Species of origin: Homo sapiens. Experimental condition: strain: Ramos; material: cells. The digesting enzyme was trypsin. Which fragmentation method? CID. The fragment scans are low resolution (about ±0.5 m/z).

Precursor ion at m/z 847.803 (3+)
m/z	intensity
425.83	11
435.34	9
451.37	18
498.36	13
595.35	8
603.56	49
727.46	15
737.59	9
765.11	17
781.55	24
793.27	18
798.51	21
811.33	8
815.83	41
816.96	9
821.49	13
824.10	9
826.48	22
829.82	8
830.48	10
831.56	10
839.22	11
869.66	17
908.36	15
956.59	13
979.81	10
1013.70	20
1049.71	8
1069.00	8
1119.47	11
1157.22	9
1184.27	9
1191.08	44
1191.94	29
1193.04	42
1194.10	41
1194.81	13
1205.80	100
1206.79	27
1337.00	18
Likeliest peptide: [TMTpro]-TSSFAASGPLIPEENK[TMTpro]ER (0.99)
Chemical formula: C99[13C]14H183N25[15N]4O36 | Calculated monoisotopic mass: 2540.3732 Da | Intensity explained: 43% | Cleavages seen: 9 of 17 | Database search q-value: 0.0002 | Source protein: AP-4 complex subunit beta-1 (AP4B1, Q9Y6B7) | Position in protein: 591-608 | Observed mass: 2540.387 Da | Order not shown by the fragments: S2-F4, P9-I11, P12-E13, E14-E17
Fragment annotation:
1205.80  y7+
603.56  b10-H2O++ or y7++
1206.79  y7+ iso1
798.51  b5+
1013.70  b8+
1337.00  b11+
765.11  y10++
869.66  b6+
727.46  b4+
908.36  y14++
956.59  b7+
979.81  y5+
1184.27  b17++
1069.00  y17++